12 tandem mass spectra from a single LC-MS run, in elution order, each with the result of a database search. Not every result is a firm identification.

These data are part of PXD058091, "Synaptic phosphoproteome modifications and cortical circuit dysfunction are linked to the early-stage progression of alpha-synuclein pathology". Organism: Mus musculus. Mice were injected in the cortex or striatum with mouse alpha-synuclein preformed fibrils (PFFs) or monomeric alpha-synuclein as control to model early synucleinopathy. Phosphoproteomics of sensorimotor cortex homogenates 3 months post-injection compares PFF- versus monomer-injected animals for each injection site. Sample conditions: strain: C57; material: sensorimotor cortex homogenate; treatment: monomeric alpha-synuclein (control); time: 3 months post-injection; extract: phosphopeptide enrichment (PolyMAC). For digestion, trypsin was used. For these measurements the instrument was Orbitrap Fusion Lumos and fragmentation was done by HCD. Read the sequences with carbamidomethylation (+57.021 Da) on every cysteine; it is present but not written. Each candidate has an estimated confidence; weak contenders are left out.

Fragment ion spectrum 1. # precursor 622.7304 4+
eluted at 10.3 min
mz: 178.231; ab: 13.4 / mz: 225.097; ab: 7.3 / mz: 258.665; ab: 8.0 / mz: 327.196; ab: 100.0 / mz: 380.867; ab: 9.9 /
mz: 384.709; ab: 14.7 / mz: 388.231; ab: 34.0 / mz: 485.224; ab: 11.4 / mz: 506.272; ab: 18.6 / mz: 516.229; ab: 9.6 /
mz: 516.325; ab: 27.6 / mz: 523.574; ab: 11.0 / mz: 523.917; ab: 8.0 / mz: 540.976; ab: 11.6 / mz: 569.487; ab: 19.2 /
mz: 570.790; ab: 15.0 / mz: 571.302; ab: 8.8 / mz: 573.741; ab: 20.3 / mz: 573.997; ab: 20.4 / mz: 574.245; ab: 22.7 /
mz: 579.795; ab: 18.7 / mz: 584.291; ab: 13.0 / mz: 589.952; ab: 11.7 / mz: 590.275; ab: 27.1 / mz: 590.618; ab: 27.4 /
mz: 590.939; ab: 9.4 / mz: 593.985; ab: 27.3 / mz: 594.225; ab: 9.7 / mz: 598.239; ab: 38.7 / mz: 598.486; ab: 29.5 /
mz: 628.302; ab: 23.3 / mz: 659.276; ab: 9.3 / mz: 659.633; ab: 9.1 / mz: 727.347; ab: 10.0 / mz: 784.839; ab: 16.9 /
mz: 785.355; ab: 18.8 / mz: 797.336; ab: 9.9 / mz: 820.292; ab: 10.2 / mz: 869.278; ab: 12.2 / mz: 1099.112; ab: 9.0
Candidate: DDSHS[+79.9663]AEDS[+79.9663]EDEKDDHKNVR, probability 45%; or DDS[+79.9663]HSAEDS[+79.9663]EDEKDDHKNVR, probability 40%; or DDS[+79.9663]HS[+79.9663]AEDSEDEKDDHKNVR, probability 5%
Peak labels, assuming the first:
  388.231 y3
  516.325 y4
  258.665 y4(2+)
  327.196 y5(2+)
  384.709 y6(2+)
  506.272 y8(2+)
  570.790 y9(2+)
  380.867 y9(3+)
  628.302 y10(2+)
  727.347 y12-H3PO4(2+)
  784.839 y13-H3PO4(2+)
  869.278 b15-H3PO4(2+)
  598.239 precursor-H3PO4(4+)
  225.097 int. SH
  598.486 precursor-H3PO4(4+)+i

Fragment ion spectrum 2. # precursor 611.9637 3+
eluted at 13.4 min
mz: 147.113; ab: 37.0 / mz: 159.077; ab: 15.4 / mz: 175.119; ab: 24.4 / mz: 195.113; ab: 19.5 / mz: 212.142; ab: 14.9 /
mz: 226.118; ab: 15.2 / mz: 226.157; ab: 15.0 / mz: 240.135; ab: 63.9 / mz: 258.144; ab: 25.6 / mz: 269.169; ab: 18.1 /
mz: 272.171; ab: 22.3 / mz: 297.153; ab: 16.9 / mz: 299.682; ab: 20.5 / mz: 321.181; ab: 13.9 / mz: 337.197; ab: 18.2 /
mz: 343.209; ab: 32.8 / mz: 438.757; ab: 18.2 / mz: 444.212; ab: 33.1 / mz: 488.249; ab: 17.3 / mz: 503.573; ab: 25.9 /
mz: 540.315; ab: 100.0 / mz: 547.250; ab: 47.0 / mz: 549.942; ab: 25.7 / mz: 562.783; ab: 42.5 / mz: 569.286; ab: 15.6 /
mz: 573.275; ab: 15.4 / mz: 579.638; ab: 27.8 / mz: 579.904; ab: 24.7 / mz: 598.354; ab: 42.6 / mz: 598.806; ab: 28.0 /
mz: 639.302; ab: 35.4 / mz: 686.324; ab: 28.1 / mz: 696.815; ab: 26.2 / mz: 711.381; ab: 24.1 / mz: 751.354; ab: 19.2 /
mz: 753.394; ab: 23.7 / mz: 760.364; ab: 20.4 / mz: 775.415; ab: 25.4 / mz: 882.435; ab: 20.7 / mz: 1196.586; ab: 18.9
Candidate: GEKELSSEPRT[+79.9663]PPAQK, probability 85%
Modifications: phosphorylation on T11; Theoretical neutral mass: 1832.8670 Da
Peak labels:
  147.113 y1
  540.315 y5
  639.302 y11(2+)
  760.364 y13(2+)
  549.942 y14(3+)
  444.212 b4
  258.144 y2-NH3
  438.757 y8-H3PO4(2+)
  711.381 y13-H3PO4(2+)
  751.354 y13-H2O(2+)
  775.415 y14-H3PO4(2+)
  297.153 b3-H2O
  1196.586 b11-H3PO4
  598.806 b11-H3PO4(2+)
  159.077 a2

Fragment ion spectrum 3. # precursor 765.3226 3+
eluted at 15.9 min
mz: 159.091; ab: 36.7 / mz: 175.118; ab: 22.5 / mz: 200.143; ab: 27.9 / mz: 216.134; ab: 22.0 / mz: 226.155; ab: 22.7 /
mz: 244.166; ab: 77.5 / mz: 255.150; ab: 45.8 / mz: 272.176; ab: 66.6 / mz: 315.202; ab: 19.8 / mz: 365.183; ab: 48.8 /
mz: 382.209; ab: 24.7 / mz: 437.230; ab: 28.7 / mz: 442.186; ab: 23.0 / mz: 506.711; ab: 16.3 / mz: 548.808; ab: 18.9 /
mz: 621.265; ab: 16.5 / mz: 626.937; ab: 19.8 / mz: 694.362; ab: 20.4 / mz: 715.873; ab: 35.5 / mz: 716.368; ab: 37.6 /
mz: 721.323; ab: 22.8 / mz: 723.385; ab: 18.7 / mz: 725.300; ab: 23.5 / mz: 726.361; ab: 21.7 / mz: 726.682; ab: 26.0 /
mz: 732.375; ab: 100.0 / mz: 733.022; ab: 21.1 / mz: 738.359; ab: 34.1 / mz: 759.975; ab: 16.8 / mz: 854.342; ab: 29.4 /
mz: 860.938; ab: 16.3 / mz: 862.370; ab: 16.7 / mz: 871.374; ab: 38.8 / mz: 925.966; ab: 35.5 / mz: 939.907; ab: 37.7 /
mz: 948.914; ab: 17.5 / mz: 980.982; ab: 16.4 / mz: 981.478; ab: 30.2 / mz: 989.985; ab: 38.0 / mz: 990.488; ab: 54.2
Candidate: WLHSGRGDDASEEGQNGSS[+79.9663]PK, probability 55%; or WLHSGRGDDASEEGQNGS[+79.9663]SPK, probability 5%
Peak labels, assuming the first:
  244.166 y2
  854.342 y8
  437.230 b3
  226.155 y2-H2O
  948.914 y19-H3PO4(2+)
  272.176 a2
  159.091 immonium W

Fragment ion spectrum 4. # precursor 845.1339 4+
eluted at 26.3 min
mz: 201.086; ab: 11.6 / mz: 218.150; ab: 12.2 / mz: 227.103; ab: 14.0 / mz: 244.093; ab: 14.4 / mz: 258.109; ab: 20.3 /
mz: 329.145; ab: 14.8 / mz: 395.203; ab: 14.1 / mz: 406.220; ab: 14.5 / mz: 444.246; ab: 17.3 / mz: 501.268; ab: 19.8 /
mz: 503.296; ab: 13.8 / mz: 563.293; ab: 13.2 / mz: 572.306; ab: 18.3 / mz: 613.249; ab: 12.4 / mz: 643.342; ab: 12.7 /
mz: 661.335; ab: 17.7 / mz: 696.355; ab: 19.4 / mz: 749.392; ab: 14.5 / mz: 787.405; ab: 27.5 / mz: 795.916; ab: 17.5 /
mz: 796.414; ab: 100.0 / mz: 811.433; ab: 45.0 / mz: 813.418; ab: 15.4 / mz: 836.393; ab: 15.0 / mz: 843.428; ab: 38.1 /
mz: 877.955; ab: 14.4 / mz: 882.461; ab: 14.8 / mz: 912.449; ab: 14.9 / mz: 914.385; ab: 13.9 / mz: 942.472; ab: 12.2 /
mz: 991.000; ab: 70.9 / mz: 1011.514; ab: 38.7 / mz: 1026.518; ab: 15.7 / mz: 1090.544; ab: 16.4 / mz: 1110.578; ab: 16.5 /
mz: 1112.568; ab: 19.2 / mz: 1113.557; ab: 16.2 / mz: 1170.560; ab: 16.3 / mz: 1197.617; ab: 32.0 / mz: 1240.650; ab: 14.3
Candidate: AGEASAES[+79.9663]TGAADGAAPEEGEAKKTEAPAAAGPEAK, probability 50%; or AGEASAEST[+79.9663]GAADGAAPEEGEAKKTEAPAAAGPEAK, probability 25%; or AGEAS[+79.9663]AESTGAADGAAPEEGEAKKTEAPAAAGPEAK, probability 20%
Peak labels, assuming the first:
  218.150 y2
  444.246 y4
  501.268 y5
  572.306 y6
  643.342 y7
  811.433 y9
  406.220 y9(2+)
  882.461 y10
  1011.514 y11
  1112.568 y12
  1240.650 y13
  877.955 y18(2+)
  942.472 y19(2+)
  991.000 y20(2+)
  1026.518 y21(2+)
  1090.544 y23(2+)
  258.109 b3
  329.145 b4
  914.385 b11-H3PO4
  201.086 int. EA
  227.103 int. PE
  244.093 int. ADG
  613.249 int. PEEGEA

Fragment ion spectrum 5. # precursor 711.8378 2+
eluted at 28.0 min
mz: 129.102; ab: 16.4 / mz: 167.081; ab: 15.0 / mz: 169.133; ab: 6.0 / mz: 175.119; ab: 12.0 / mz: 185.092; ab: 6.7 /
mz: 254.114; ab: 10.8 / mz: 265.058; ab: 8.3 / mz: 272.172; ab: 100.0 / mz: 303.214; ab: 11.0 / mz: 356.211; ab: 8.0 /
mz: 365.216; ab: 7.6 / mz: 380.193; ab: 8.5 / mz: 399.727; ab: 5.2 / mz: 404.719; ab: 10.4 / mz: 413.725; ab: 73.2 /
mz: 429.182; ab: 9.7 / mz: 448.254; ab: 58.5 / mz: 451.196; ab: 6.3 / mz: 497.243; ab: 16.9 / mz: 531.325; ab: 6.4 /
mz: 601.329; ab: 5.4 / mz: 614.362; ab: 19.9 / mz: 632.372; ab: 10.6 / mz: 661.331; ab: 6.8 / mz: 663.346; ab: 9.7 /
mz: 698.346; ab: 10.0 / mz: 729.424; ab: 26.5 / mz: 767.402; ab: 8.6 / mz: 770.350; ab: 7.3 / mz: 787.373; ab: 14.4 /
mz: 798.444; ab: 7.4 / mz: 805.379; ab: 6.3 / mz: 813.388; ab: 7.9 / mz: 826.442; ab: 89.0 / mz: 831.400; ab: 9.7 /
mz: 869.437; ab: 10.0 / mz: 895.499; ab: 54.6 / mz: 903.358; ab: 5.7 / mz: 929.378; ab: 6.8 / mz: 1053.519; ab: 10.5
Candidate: S[+79.9663]PSIDSIQKDPR, probability 80%
Peak labels:
  175.119 y1
  272.172 y2
  265.058 b2
  826.442 y7-NH3
  413.725 y7-NH3(2+)
  167.081 b2-H3PO4
  254.114 b3-H3PO4
  1053.519 b10-H3PO4
  185.092 int. PS

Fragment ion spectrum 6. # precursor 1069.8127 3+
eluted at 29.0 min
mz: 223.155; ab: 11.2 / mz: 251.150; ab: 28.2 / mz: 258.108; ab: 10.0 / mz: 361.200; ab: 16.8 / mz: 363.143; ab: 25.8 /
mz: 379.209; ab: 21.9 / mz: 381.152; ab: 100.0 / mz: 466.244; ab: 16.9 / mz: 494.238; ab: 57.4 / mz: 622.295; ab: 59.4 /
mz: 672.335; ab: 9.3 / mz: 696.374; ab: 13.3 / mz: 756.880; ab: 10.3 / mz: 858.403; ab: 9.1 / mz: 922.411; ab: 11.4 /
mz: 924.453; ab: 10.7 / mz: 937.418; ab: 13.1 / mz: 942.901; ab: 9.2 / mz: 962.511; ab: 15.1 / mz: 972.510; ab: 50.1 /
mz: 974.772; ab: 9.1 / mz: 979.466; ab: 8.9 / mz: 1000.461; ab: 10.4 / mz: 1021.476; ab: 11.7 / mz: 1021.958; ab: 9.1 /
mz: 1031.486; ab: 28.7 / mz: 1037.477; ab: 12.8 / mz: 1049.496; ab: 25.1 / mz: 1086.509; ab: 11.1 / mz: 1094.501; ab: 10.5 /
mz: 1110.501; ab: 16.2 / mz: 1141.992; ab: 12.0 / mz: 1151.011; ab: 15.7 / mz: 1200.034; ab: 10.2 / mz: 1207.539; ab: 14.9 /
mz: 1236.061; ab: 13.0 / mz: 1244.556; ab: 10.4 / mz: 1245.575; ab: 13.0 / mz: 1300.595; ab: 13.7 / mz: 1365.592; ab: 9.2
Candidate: DQHLQPSKDHRTS[+79.9663]ASDVDADNNHLGAEVA, probability 30%; or DQHLQPS[+79.9663]KDHRTSASDVDADNNHLGAEVA, probability 25%; or DQHLQPSKDHRTSAS[+79.9663]DVDADNNHLGAEVA, probability 20%; or DQHLQPSKDHRT[+79.9663]SASDVDADNNHLGAEVA, probability 15%
Peak labels, assuming the first:
  696.374 y7
  924.453 y9
  1110.501 y11
  381.152 b3
  494.238 b4
  622.295 b5
  1049.496 b9
  1021.476 y10-H2O
  1207.539 y12-H2O
  363.143 b3-H2O
  1031.486 b9-H2O
  756.880 b13-H3PO4(2+)
  1000.461 b18-H3PO4(2+)
  466.244 a4
  223.155 int. HL-CO
  251.150 int. HL
  258.108 int. GAE
  379.209 int. QHL

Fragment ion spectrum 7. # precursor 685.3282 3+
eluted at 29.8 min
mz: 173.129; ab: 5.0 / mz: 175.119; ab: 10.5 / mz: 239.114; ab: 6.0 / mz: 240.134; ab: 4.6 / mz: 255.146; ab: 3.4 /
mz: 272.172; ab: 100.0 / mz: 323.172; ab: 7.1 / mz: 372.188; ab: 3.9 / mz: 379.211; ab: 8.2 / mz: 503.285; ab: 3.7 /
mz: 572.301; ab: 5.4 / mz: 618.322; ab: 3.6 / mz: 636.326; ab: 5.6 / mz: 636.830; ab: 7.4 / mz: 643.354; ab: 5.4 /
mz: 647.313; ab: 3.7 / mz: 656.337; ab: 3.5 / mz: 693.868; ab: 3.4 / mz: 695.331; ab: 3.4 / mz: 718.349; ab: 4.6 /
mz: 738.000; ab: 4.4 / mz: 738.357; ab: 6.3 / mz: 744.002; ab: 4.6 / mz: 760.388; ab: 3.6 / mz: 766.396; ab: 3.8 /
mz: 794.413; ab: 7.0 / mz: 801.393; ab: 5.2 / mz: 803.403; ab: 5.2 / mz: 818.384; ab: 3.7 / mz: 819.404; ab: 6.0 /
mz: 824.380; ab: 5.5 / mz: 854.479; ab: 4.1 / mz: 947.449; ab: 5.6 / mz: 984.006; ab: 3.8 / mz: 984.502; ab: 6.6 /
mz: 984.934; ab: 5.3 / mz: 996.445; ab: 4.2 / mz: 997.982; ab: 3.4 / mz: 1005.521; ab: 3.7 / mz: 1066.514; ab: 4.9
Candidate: IQQM[+15.9949]QRAETRAS[+79.9663]TNAPR, probability 25%; or IQQM[+15.9949]QRAETRAST[+79.9663]NAPR, probability 20%; or IQQM[+15.9949]QRAET[+79.9663]RASTNAPR, probability 10%
Peak labels, assuming the first:
  175.119 y1
  272.172 y2
  801.393 b6
  255.146 y2-NH3
  656.337 b11-H2O(2+)

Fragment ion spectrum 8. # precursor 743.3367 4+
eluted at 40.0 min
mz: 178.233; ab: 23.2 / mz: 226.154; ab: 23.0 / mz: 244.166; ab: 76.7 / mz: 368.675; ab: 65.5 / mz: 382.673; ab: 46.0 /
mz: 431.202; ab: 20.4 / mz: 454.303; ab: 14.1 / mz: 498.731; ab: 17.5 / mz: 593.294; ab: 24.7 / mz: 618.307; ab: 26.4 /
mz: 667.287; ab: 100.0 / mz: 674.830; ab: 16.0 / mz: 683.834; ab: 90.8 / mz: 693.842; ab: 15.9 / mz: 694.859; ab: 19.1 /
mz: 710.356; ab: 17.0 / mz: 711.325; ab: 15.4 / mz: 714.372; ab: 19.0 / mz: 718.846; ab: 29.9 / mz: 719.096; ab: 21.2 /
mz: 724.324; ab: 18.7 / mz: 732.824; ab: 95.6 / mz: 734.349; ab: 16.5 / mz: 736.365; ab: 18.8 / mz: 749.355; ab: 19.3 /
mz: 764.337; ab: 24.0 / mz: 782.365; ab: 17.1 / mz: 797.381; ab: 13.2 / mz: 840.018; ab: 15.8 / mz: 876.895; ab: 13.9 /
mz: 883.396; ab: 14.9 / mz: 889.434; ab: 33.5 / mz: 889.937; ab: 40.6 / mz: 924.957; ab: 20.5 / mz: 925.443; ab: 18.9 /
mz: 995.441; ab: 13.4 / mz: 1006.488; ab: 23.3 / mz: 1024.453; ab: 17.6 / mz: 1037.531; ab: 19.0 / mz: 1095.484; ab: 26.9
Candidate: YRDYS[+79.9663]PPYAPSHQQYSSSHNAPLPK, probability 90%
Modifications: phosphorylation on S5; Theoretical neutral mass: 2969.3134 Da
Peak labels:
  244.166 y2
  454.303 y4
  1037.531 y10
  797.381 y14(2+)
  889.434 y16(2+)
  593.294 y16(3+)
  924.957 y17(2+)
  1006.488 y18(2+)
  226.154 y2-H2O
  667.287 b5-H3PO4
  764.337 b6-H3PO4
  382.673 b6-H3PO4(2+)
  431.202 b7-H3PO4(2+)
  1024.453 b8-H3PO4
  1095.484 b9-H3PO4
  718.846 precursor-H3PO4(4+)
  719.096 precursor-H3PO4(4+)+i
  889.937 y16(2+)+i

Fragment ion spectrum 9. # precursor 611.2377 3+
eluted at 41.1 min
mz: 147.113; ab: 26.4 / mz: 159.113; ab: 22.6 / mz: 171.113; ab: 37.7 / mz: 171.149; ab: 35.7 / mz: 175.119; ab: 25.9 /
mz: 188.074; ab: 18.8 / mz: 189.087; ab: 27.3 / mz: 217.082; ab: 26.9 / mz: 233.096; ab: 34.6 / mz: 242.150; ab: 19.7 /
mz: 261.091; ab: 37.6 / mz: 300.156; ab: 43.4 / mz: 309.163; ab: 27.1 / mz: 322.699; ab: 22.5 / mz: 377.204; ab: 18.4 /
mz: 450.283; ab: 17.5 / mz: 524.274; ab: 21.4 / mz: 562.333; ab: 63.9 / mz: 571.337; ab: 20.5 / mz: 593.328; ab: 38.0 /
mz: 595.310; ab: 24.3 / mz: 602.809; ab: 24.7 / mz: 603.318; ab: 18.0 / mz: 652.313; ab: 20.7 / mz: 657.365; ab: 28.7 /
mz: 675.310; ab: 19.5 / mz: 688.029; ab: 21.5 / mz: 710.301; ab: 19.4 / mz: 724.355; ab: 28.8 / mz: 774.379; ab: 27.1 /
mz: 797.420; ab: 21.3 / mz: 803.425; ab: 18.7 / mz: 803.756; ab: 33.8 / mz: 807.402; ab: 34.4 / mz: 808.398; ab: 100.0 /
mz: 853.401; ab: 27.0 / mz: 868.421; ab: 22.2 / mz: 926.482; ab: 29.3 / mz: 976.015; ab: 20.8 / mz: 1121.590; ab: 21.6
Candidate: VVS[+79.9663]S[+79.9663]TSEEEEAFTEK, probability 25%; or VVS[+79.9663]STS[+79.9663]EEEEAFTEK, probability 20%; or VVSS[+79.9663]TS[+79.9663]EEEEAFTEK, probability 15%; or VVS[+79.9663]ST[+79.9663]SEEEEAFTEK, probability 10%
Peak labels, assuming the first:
  147.113 y1
  377.204 y3
  524.274 y4
  595.310 y5
  724.355 y6
  853.401 y7
  171.149 a2

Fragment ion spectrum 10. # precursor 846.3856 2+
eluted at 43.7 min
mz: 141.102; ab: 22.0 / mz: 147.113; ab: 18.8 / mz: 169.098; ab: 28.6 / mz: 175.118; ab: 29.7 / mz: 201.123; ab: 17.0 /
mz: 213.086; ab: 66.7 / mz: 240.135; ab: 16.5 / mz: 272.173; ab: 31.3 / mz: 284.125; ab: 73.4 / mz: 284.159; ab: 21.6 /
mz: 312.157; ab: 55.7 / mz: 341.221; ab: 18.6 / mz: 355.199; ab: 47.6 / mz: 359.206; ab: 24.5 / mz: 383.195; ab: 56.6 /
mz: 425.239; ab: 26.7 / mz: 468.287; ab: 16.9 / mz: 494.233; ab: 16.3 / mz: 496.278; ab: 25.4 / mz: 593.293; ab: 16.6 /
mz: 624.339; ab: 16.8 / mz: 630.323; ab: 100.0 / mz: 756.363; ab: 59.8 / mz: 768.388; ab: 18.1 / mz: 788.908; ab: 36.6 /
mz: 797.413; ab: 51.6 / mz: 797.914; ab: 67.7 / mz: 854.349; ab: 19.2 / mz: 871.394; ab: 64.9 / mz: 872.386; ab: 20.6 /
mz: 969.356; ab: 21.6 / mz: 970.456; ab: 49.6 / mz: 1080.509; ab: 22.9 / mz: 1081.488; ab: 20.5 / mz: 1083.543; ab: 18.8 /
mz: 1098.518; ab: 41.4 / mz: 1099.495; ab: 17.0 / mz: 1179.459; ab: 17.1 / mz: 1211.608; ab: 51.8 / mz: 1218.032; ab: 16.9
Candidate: APDVLQVDGS[+79.9663]PSSSPR, probability 99%
Modifications: phosphorylation on S10; Theoretical neutral mass: 1690.7563 Da; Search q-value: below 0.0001
Peak labels:
  175.118 y1
  272.173 y2
  359.206 y3
  630.323 y6
  854.349 y8
  169.098 b2
  284.125 b3
  383.195 b4
  496.278 b5
  624.339 b6
  756.363 y8-H3PO4
  871.394 y9-H3PO4
  970.456 y10-H3PO4
  1098.518 y11-H3PO4
  1211.608 y12-H3PO4
  141.102 a2
  355.199 a4
  468.287 a5
  213.086 int. PD
  312.157 int. PDV
  341.221 int. VLQ
  425.239 int. PDVL

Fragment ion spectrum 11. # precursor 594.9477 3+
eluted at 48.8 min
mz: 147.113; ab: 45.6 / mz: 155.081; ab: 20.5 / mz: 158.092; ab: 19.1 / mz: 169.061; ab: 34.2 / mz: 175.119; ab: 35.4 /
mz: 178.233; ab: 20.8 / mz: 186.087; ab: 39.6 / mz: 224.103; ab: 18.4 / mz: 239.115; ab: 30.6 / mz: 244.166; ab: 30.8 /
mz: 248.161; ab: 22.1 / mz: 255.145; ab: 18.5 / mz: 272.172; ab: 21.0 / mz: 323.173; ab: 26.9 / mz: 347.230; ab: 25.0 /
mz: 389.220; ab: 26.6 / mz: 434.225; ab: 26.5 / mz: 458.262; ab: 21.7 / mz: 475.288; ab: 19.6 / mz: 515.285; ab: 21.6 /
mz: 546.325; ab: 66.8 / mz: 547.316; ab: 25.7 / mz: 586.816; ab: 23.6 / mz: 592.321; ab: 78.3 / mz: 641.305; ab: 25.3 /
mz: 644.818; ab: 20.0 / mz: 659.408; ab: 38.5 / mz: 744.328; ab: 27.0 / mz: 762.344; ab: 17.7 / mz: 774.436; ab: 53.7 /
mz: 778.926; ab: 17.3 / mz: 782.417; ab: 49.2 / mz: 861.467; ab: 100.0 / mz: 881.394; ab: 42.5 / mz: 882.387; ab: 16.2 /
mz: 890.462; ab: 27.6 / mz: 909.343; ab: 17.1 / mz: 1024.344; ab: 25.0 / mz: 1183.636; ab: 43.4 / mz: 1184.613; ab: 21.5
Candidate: GQGTASPGS[+79.9663]VSDLAQTVK, probability 95%
Modifications: phosphorylation on S9; Theoretical neutral mass: 1781.8197 Da; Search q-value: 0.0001
Peak labels:
  147.113 y1
  347.230 y3
  475.288 y4
  546.325 y5
  659.408 y6
  774.436 y7
  861.467 y8
  641.305 y12(2+)
  186.087 b2
  458.262 y4-NH3
  515.285 y10-H3PO4(2+)
  1183.636 y12-H3PO4
  592.321 y12-H3PO4(2+)
  169.061 b2-NH3
  158.092 a2
  155.081 int. PG

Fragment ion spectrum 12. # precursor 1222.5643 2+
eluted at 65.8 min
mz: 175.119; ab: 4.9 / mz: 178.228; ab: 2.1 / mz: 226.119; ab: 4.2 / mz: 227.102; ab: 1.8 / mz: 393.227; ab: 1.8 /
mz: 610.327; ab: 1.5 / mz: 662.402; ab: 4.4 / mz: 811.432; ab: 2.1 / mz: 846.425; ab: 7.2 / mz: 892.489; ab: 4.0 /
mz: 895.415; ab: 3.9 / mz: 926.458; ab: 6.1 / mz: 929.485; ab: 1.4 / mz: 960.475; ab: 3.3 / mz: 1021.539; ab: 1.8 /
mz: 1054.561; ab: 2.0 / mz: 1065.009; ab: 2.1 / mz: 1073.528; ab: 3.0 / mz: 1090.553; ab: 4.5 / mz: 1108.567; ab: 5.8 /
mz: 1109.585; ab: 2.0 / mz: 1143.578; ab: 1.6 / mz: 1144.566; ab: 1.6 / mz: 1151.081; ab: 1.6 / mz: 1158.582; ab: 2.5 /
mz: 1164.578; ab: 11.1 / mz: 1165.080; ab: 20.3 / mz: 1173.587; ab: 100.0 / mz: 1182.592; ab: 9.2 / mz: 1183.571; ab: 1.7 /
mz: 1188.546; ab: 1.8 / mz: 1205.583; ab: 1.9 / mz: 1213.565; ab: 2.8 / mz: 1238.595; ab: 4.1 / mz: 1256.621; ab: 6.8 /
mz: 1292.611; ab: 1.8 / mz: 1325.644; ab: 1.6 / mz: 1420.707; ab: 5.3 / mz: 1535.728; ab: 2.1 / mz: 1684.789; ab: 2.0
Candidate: SLPELDRDKSDS[+79.9663]ETEGLVFAR, probability 85%; or SLPELDRDKS[+79.9663]DSETEGLVFAR, probability 5%
Modifications: phosphorylation on S12; Theoretical neutral mass: 2443.1268 Da; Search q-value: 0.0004
Peak labels, assuming the first:
  175.119 y1
  393.227 y3
  662.402 y6
  892.489 y8
  1021.539 y9
  1188.546 y10
  895.415 y15(2+)
  811.432 b7
  926.458 b8
  1054.561 b9
  1256.621 b11
  1090.553 y10-H3PO4
  1205.583 y11-H3PO4
  1292.611 y12-H3PO4
  1420.707 y13-H3PO4
  1535.728 y14-H3PO4
  846.425 y15-H3PO4(2+)
  960.475 y17-H3PO4(2+)
  1073.528 y19-H3PO4(2+)
  1238.595 b11-H2O
  1325.644 b12-H3PO4
  1684.789 b15-H3PO4
  1173.587 precursor-H3PO4(2+)
  1213.565 precursor-H2O(2+)
  227.102 int. PE